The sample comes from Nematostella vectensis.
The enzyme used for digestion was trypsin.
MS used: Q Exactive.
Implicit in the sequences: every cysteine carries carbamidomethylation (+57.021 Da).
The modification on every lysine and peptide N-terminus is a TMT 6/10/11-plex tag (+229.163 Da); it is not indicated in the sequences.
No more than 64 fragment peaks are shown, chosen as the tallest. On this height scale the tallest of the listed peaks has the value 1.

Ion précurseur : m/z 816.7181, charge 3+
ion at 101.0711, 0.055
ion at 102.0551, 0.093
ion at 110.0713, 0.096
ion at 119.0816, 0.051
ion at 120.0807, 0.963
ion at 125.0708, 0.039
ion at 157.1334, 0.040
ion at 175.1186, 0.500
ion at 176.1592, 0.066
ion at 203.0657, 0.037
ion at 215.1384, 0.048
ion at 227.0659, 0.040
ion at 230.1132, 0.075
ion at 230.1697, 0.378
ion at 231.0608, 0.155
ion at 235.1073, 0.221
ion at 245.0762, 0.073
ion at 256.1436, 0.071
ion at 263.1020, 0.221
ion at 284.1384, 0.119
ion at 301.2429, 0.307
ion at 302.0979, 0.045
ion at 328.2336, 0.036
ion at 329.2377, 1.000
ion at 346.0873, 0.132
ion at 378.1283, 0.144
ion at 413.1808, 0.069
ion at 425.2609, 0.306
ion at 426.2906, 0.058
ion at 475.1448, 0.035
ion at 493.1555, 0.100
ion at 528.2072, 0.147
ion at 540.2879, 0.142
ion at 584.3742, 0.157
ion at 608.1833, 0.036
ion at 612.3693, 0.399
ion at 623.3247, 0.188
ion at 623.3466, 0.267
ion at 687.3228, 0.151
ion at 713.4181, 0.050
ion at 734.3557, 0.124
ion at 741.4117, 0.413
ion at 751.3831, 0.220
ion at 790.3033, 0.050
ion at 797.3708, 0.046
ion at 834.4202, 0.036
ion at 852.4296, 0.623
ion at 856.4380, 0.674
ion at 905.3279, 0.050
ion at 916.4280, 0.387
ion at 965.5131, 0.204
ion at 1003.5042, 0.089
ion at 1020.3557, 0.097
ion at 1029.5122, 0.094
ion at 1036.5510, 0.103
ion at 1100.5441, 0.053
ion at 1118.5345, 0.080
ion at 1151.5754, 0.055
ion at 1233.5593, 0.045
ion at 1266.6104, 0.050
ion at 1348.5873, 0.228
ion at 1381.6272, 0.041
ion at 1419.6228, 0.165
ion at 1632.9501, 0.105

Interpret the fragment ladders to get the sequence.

Converting the precursor at m/z 816.7181 (3+) to neutral mass gives 2447.132 Da.

Stepping through the y ions from the C-terminus, beginning from water plus a proton (19.018):
y1 175.1186: +156.1008 = R
y3 425.2609: +250.1423 = perhaps H + L/I (order unknown)
y4 540.2879: +115.0270 = D
y5 687.3228: +147.0349 = M(+15.99)
y7 916.4280: +229.1052 = perhaps Q + T (order unknown)
y8 1029.5122: +113.0842 = L/I
y9 1100.5441: +71.0319 = A
The gap from the last y ion to the whole peptide (MH+) is 1347.60, which corresponds to a stretch that the mass alone does not identify

The b ions, taken from the N-terminus, build up from a proton (1.007):
b1 329.2377: +328.2304 = V with the terminal +229.16
b2 426.2906: +97.0529 = P
b3 612.3693: +186.0787 = W
b4 741.4117: +129.0424 = E
b5 856.4380: +115.0263 = D
b6 1003.5042: +147.0662 = F
b7 1118.5345: +115.0303 = D
b8 1233.5593: +115.0248 = D
b9 1348.5873: +115.0280 = D
b10 1419.6228: +71.0355 = A

That gives VPWEDFDDDAL<gap 229.1052>M[Oxidation]D<gap 250.1423>R; these steps do not settle the rest. Read L as L or I.

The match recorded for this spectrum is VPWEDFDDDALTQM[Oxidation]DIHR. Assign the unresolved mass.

Gap 229.1052 -> TQ (229.106)
Gap 250.1423 -> IH (250.143)
Calculated mass 2447.127 Da; observed 2447.132 Da.

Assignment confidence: confident, 99%
Fragment annotation:
329.2377 → b1
120.0807 → immonium F
856.4380 → b5
852.4296 → y7-CH4SO
175.1186 → y1
741.4117 → b4
612.3693 → b3
916.4280 → y7
230.1697 → tag ion
301.2429 → a1
425.2609 → y3
1348.5873 → b9
235.1073 → int(DF-CO)
263.1020 → int(DF)
751.3831 → y6-CH4SO
965.5131 → y8-CH4SO
623.3247 → y5-CH4SO
1419.6228 → b10
584.3742 → a3
231.0608 → int(DD)
687.3228 → y5
528.2072 → int(PWED)
378.1283 → int(DFD)
540.2879 → y4
346.0873 → int(DDD)
284.1384 → int(PW)
1036.5510 → y9-CH4SO
493.1555 → int(DFDD)
110.0713 → immonium H
1029.5122 → y8
102.0551 → immonium E
1003.5042 → b6
1118.5345 → b7
230.1132 → int(TQ)
245.0762 → int(ED)
256.1436 → int(PW-CO)
413.1808 → int(PWE)
426.2906 → b2
101.0711 → immonium Q
1151.5754 → y10-CH4SO
1100.5441 → y9
1266.6104 → y11-CH4SO
790.3033 → int(PWEDFD)
713.4181 → a4
215.1384 → int(LT)
797.3708 → y6-H2O
302.0979 → int(DDA)
1233.5593 → b8
1381.6272 → y12-CH4SO
227.0659 → int(ED-H2O)
203.0657 → int(DD-CO)